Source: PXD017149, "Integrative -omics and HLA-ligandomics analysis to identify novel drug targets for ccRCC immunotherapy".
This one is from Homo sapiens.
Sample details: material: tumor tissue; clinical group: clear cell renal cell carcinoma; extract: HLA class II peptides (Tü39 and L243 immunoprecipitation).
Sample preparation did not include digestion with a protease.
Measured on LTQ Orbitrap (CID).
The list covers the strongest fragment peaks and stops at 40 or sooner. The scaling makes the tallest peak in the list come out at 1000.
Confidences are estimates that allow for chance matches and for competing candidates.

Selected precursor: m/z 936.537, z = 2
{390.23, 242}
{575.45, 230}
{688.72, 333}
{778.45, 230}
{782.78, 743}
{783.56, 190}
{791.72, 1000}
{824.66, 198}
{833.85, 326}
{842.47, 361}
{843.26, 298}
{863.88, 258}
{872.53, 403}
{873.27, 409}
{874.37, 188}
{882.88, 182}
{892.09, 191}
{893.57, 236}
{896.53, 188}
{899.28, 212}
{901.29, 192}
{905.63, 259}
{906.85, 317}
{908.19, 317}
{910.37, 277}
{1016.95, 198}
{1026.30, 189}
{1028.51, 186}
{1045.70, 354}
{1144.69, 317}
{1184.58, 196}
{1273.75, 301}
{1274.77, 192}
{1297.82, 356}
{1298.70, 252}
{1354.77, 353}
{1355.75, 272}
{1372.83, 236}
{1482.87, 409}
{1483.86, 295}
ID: STPTLVEVSRNLGKVGSK
Certainty: highly likely, 90%
Backbone bonds with an ion: 6 of 17
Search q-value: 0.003
Stretches of unproven order: S1-T2, P3-L5, V8-G13, V15-K18
Peak assignments: 390.23 -> y4; 842.47 -> y16++; 1144.69 -> y11; 1273.75 -> y12; 1274.77 -> y12 isotope; 1354.77 -> b13; 1355.75 -> y13-NH3; 1372.83 -> y13; 1482.87 -> b14; 1483.86 -> b14 isotope